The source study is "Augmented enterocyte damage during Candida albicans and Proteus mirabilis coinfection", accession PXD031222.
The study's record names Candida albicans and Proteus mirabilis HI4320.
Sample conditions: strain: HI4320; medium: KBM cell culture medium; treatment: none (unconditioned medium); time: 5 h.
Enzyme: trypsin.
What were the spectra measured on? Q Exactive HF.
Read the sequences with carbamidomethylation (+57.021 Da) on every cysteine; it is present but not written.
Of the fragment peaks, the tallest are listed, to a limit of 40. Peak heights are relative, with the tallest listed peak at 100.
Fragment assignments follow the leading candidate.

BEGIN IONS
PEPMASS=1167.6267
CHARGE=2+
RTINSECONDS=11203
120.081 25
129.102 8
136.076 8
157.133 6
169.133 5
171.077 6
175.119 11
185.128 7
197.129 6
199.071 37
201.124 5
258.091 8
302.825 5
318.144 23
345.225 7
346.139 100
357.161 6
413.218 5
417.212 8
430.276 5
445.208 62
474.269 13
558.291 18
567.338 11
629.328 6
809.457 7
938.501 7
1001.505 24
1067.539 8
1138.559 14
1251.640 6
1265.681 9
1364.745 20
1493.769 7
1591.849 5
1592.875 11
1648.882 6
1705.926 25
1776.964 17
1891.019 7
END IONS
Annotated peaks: {"175.119": "y1", "430.276": "y4", "567.338": "y5", "809.457": "y7", "938.501": "y8", "1067.539": "y9", "1265.681": "y11", "1364.745": "y12", "1648.882": "y16", "1705.926": "y17", "1776.964": "y18", "199.071": "b2", "346.139": "b3", "445.208": "b4", "558.291": "b5", "629.328": "b6", "171.077": "a2", "318.144": "a3", "417.212": "a4", "157.133": "int. IA-CO", "185.128": "int. IA", "120.081": "imm(F)"}
Likeliest peptide: [+26.0157]-DGFVIAGGGGIVVVEELEHALAR [very likely]
PTMs: an acetaldehyde adduct on the N-terminus
Monoisotopic mass: 2333.2379 Da
Precursor error: +0.4 ppm
Intensity explained: 74%
Backbone bonds with an ion: 14 of 22
Protein: 3-oxoacyl-[acyl-carrier-protein] synthase 1 (fabB, B4EZG2)
Protein positions: 225-247
Precursor neutral mass: 2333.239 Da
Residues the ladder does not order: D1-G2, G8-I11, L17-E18, A20-A22